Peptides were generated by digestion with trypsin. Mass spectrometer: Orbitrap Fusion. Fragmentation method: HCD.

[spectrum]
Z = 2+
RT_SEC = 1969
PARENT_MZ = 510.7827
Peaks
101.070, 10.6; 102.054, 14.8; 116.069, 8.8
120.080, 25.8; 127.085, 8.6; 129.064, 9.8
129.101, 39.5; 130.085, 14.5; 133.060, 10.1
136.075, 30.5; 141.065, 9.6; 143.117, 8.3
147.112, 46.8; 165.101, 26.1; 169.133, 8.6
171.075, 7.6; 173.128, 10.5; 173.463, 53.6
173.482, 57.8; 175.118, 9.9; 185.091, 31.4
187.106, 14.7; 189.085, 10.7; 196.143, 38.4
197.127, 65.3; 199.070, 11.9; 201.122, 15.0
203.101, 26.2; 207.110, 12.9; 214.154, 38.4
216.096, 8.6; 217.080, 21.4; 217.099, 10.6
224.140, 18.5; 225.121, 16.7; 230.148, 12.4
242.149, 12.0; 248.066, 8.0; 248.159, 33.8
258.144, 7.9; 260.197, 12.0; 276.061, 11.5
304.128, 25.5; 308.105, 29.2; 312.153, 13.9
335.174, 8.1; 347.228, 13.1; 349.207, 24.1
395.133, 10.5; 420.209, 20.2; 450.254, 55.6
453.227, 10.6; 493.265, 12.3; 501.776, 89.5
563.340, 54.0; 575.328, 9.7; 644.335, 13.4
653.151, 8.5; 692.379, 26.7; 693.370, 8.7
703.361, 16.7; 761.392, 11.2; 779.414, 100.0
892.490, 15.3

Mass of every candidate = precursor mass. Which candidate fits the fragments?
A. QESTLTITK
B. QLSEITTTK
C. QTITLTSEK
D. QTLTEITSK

B

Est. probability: 0.99
Fragment ions:
| m/z | ion |
|---|---|
| 101.070 | a1 |
| 102.054 | imm(E) |
| 129.101 | y1-H2O |
| 130.085 | y1-NH3 |
| 147.112 | y1 |
| 173.128 | LS-CO internal |
| 185.091 | TT-H2O internal |
| 189.085 | SE-CO internal |
| 199.070 | SE-H2O internal |
| 201.122 | LS internal |
| 203.101 | TT internal |
| 214.154 | a2 |
| 217.080 | SE internal |
| 224.140 | b2-H2O |
| 225.121 | b2-NH3 |
| 230.148 | y2-H2O |
| 242.149 | b2 |
| 248.159 | y2 |
| 312.153 | b3-NH3 |
| 349.207 | y3 |
| 450.254 | y4 |
| 501.776 | precursor-H2O²⁺ |
| 563.340 | y5 |
| 692.379 | y6 |
| 761.392 | y7-H2O |
| 779.414 | y7 |
| 892.490 | y8 |